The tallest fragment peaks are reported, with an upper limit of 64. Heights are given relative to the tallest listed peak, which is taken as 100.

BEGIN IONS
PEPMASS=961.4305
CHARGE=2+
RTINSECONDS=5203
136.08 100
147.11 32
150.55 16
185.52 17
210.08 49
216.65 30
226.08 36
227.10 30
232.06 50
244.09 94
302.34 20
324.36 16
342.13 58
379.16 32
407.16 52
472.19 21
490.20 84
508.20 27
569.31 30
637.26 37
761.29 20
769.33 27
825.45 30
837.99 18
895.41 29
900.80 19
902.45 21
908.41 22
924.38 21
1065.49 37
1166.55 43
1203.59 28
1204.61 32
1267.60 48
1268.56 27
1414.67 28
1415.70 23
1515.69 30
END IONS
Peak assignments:
ion	m/z
imm. Y	136.08
y1	147.11
b3-18	226.08
b3	244.09
a4	379.16
b4	407.16
b5-18	490.20
b5	508.20
y4	569.31
b6-18	637.26
y6	902.45
y7	1065.49
y8	1166.55
y9-64	1203.59
y9	1267.60
y10	1414.67
y11	1515.69
Best match: (fo)-ASGYTFTTYWM(ox)HWVK, probability 85%
PTMs: formylation on the N-terminus and oxidation on M11; Elemental formula: C92H120N20O24S; Precursor error: -2.1 ppm; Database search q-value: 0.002; Source protein: ScFv 6H8 protein (scFv 6H8, Q7TQM2); Measured neutral mass: 1920.846 Da

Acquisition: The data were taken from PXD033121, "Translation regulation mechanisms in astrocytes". Material from Mus musculus was analysed. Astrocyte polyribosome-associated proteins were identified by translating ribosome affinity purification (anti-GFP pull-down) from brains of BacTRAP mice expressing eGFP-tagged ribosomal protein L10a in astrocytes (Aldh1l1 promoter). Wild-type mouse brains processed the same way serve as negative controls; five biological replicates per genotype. Digestion: trypsin. For these measurements the instrument was Q Exactive HF and fragmentation was done by HCD.